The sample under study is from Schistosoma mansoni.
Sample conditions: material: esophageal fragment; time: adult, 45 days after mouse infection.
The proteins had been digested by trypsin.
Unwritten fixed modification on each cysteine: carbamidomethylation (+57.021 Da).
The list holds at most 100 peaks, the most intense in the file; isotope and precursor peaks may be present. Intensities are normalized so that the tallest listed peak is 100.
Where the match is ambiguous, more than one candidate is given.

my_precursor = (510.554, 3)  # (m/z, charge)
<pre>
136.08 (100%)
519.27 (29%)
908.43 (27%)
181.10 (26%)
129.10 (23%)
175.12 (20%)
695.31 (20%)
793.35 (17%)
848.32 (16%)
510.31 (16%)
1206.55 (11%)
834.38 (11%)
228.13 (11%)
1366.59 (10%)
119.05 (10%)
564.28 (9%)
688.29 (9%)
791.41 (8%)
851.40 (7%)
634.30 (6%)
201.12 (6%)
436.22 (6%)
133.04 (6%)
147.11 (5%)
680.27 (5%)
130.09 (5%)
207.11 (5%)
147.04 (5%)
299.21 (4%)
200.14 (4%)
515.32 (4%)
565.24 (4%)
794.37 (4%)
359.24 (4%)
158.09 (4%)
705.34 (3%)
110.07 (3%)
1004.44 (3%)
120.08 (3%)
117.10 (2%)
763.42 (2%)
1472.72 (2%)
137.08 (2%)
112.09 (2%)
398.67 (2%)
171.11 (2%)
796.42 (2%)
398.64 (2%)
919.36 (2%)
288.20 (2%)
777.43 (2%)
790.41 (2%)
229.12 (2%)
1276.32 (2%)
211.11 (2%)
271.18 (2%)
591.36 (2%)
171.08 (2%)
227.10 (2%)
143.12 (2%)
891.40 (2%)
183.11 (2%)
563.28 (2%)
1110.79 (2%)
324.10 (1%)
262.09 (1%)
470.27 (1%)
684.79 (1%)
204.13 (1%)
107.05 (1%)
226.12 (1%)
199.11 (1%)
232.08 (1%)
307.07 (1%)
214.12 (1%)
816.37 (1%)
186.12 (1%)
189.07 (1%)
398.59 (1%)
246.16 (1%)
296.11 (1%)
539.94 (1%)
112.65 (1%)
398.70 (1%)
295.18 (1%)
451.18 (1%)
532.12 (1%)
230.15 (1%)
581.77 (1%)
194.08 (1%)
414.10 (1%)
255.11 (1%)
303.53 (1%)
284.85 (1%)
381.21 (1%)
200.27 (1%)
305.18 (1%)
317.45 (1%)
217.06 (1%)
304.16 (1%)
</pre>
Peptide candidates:
1. YCTDREADCAIR - high, 99%
PTMs: only the fixed ones; Calculated mass: 1528.6399 Da; Matched intensity: 39%; Backbone bonds with an ion: 9 of 11; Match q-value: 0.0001; Source protein: Putative serine/arginine rich splicing factor (G4VBT2); Taxon: Schistosoma mansoni; Observed mass: 1528.640 Da; Stretches of unproven order: T3-R5
Peak annotations: 136.08 imm(Y), 519.27 y4, 175.12 y1, 1206.55 y10, 834.38 y7, 1366.59 y11, 634.30 y5, 133.04 imm(C(cam)), 359.24 y3, 158.09 y1-NH3, 705.34 y6, 137.08 imm(Y) 13C, 112.09 imm(R-NH3), 288.20 y2, 271.18 y2-NH3, 324.10 b2, 816.37 y7-H2O, 296.11 a2